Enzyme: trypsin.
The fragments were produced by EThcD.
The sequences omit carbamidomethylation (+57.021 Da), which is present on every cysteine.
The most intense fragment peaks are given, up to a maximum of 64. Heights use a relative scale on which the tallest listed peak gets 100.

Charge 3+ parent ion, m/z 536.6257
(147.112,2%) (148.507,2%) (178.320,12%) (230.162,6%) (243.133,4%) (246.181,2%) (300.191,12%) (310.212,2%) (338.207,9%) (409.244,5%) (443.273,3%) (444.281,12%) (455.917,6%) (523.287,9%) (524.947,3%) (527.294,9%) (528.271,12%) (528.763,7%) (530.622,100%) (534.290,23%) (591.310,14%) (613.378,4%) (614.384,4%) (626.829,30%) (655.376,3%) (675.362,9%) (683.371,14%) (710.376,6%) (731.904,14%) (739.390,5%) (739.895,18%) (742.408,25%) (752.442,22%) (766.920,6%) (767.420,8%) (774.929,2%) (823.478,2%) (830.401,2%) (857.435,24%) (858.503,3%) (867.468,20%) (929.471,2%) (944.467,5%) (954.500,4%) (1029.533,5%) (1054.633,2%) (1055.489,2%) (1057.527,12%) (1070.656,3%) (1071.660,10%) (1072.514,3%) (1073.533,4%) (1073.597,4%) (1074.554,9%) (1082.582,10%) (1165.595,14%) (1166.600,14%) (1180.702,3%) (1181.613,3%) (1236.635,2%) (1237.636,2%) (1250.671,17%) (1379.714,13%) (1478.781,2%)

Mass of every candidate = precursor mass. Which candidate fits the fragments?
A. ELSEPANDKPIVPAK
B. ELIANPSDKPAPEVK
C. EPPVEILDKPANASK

The peptide is ELIANPSDKPAPEVK (B). b, y, c and z ions matched to peaks: 7 for A, 26 for B and 5 for C.

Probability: 99%
Fragment annotation: y1 = 147.112, y2 = 246.181, y10^2 = 534.290, y11 = 1181.613, y11^2 = 591.310, y12^2 = 626.829, y13^2 = 683.371, y13^3 = 455.917, z2 = 230.162, z5 = 527.294, z7 = 752.442, z8 = 867.468, z9 = 954.500, z11 = 1165.595, z12 = 1236.635, z13^2 = 675.362, z14^2 = 731.904, b2 = 243.133, c4 = 444.281, c6 = 655.376, c7 = 742.408, c8 = 857.435, c10 = 1082.582, c12 = 1250.671, c13 = 1379.714, c14 = 1478.781, c14^2 = 739.895, z11+H = 1166.600, z12+H = 1237.636, b3-H2O = 338.207, b4-H2O = 409.244, b5-H2O = 523.287, c4-H = 443.273, parent-H2O^3 = 530.622